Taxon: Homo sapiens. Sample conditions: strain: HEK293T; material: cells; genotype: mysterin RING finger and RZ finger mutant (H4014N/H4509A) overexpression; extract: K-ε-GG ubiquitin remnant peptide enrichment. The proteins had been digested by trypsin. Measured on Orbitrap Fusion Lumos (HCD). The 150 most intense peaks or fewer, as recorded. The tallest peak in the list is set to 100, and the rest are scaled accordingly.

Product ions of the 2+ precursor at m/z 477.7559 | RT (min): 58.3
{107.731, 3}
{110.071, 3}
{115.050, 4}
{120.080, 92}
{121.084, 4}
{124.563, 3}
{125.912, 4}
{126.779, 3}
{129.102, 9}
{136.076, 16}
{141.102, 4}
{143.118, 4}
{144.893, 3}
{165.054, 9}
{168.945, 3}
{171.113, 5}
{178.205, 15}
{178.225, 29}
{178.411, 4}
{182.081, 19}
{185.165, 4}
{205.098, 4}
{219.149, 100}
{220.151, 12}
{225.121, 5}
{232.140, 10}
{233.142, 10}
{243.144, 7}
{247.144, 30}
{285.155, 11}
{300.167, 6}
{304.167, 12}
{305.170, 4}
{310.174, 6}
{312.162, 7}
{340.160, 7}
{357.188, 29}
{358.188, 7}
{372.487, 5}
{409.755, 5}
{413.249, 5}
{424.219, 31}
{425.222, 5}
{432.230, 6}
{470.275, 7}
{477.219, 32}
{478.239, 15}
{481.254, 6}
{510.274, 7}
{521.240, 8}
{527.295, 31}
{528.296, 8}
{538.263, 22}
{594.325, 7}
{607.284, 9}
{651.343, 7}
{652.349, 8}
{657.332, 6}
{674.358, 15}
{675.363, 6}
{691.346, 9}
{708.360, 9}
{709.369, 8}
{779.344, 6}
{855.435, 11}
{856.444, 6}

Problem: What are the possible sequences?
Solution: VFGINK[GG]Y
Confidence: almost certain

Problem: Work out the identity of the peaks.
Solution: 182.081 (y1), 424.219 (y2), 538.263 (y3), 651.343 (y4), 708.360 (y5), 855.435 (y6), 247.144 (b2), 304.167 (b3), 521.240 (y3-NH3), 691.346 (y5-NH3), 219.149 (a2), 143.118 (internal GI-CO), 171.113 (internal GI), 205.098 (internal FG), 285.155 (internal GIN), 357.188 (internal NK[GG]), 470.275 (internal INK[GG]), 527.295 (internal GINK[GG]), 120.080 (F immonium), 136.076 (Y immonium), 121.084 (F immonium 13C), 220.151 (a2 13C), 305.170 (b3 13C), 358.188 (internal NK[GG] 13C), 425.222 (y2 13C), 528.296 (internal GINK[GG] 13C), 709.369 (y5 13C), 856.444 (y6 13C)

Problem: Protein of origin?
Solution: ORM1-like protein 2 (ORMDL2, Q53FV1), residues 147 to 153.

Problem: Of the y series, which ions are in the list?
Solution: y1, y2, y3, y4, y5 and y6.

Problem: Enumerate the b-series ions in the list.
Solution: b2 and b3.